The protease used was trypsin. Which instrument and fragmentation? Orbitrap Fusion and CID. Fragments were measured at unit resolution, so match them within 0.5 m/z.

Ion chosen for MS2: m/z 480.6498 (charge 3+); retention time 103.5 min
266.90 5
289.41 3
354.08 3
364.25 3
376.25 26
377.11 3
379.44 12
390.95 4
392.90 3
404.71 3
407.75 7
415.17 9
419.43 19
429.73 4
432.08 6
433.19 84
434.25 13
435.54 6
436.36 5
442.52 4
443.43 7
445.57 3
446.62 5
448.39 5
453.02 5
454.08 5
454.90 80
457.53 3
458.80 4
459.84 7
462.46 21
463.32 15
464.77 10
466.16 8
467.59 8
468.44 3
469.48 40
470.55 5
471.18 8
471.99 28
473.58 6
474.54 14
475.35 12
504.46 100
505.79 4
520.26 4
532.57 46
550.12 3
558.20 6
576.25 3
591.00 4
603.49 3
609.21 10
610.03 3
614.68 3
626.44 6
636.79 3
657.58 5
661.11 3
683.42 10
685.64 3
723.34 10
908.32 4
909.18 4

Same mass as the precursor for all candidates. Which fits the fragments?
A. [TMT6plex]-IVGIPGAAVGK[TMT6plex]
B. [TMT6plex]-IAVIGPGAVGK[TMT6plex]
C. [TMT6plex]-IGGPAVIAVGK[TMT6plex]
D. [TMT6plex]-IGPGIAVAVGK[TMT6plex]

Option B. A count of matched b and y ions gives 9 for A, 11 for B, 8 for C and 8 for D.

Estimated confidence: 99%
Matched peaks: {"504.46": "b9^2", "433.19": "y2", "454.90": "b8^2", "532.57": "y3 or b10^2", "376.25": "y1", "419.43": "b7^2", "434.25": "y2 iso1", "379.44": "y6^2", "683.42": "b5", "464.77": "y8^2", "415.17": "y2-H2O", "407.75": "y7^2", "626.44": "b4", "603.49": "y4", "377.11": "y1 iso1"}